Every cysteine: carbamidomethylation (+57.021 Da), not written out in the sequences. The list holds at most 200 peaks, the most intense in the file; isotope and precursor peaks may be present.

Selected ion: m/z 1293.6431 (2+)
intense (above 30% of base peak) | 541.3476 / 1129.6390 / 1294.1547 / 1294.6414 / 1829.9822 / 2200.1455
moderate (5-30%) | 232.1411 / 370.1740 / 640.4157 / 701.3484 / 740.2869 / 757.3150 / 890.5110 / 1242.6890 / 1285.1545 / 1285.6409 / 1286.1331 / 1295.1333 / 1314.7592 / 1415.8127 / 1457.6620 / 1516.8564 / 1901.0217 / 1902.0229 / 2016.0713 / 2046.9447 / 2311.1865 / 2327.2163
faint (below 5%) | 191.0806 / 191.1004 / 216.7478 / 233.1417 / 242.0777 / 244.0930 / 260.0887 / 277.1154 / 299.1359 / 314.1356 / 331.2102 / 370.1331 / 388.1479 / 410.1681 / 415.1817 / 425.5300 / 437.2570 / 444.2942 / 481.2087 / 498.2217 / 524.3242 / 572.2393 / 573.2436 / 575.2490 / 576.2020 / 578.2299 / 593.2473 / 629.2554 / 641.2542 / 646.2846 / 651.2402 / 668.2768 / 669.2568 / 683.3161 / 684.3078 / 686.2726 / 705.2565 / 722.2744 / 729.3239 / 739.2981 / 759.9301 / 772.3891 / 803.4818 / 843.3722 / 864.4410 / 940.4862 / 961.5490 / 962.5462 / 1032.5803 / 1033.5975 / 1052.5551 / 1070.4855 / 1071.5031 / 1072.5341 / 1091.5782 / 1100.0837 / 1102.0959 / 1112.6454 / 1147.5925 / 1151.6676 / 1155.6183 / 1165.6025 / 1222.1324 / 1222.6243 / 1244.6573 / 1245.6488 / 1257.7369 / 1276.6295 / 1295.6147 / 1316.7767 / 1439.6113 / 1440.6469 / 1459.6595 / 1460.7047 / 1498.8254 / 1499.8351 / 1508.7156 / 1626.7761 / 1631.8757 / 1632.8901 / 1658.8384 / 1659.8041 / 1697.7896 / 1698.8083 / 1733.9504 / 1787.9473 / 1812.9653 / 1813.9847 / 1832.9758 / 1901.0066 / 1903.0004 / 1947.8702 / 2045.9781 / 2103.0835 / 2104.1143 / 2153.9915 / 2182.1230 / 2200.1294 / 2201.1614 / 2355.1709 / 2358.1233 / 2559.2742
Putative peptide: GSDQPSNAPTDTTGKPAASYVPLVGR (almost certain, 99%)
Elemental formula: C110H176N32O40
Precursor error: -0.2 ppm
Matched intensity: 49%
Cleavages seen: 20 of 25
Protein match: LexA repressor (lexA2, A0ABY3YYS8)
Protein's organism: Streptomyces rimosus
Order not shown by the fragments: G1-D3, P5-S6, P9-T10, G25-R26
What each peak is: 232.1411 y2, 331.2102 y3, 444.2942 y4, 541.3476 y5, 640.4157 y6, 803.4818 y7, 890.5110 y8, 961.5490 y9, 1032.5803 y10, 1129.6390 y11, 1257.7369 y12, 1314.7592 y13, 1415.8127 y14, 1516.8564 y15, 1631.8757 y16, 1829.9822 y18, 1901.0066 y19, 1100.0837 y22^2, 2327.2163 y23, 260.0887 b3, 388.1479 b4, 572.2393 b6, 686.2726 b7, 757.3150 b8, 1457.6620 b15, 729.3239 b15^2, 2355.1709 b24, 524.3242 y5-NH3, 1499.8351 y15-NH3, 1812.9653 y18-NH3, 2182.1230 y22-NH3, 242.0777 b3-H2O, 370.1331 b4-H2O, 669.2568 b7-NH3, 739.2981 b8-H2O, 740.2869 b8-NH3, 244.0930 internal DQ, 299.1359 internal PSN, 314.1356 internal PTD, 370.1740 internal PSNA, 415.1817 internal PTDT, 233.1417 y2 13C, 1632.8901 y16 13C

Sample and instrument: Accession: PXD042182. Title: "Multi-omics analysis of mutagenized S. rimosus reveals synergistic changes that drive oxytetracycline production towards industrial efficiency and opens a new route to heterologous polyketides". The sample was prepared from Streptomyces rimosus subsp. rimosus. The sample: material: cells. enzyme=trypsin. MS/MS acquired on Q Exactive HF. The peak lists were processed by MaxQuant, which moves fragments of known charge to their 1+ m/z.